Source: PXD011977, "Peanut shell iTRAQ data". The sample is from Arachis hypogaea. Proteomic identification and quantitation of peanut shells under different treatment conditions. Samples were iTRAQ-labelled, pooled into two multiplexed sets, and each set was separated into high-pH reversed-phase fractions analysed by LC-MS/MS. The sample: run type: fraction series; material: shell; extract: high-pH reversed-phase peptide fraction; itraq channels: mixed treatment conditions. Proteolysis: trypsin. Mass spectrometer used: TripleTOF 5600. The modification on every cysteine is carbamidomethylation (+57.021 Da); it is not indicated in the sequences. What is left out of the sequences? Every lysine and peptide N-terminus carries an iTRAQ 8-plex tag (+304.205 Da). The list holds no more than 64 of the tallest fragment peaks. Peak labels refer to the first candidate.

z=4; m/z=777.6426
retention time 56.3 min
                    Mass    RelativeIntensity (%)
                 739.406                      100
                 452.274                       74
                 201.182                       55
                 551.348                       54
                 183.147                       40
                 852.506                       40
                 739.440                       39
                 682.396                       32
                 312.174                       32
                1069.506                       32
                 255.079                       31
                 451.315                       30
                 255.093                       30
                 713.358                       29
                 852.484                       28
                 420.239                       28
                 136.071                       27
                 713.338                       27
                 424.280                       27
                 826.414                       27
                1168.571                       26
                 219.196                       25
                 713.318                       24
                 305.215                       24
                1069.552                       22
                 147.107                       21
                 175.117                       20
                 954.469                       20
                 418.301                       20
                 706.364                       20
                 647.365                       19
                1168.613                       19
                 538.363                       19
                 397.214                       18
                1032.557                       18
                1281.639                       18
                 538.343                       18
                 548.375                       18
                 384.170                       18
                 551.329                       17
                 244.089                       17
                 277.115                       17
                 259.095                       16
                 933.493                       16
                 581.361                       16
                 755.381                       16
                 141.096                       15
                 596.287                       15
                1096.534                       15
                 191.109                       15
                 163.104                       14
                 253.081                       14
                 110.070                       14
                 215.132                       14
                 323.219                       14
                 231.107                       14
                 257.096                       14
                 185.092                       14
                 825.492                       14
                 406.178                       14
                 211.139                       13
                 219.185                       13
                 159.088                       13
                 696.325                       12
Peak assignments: y1 at 175.12 | y2 at 312.17 | y6 at 713.34 | y7 at 826.41 | y8 at 954.47 | y9 at 1069.51 | y10 at 1168.57 | y11 at 1281.64 | b1 at 452.27 | b2 at 551.35 | b3 at 682.40 | b4 at 739.41 | b5 at 852.51 | a1 at 424.28 | H immonium at 110.07
Ranking:
1) FVMGLFESPLADNTLVDQLGSQEHR (0.99)
Mods: only the fixed ones; Formula: C130[13C]7H215N36[15N]O43S; Backbone bonds with an ion: 13 of 24; Order taken from the database: F6-T14, G20-E23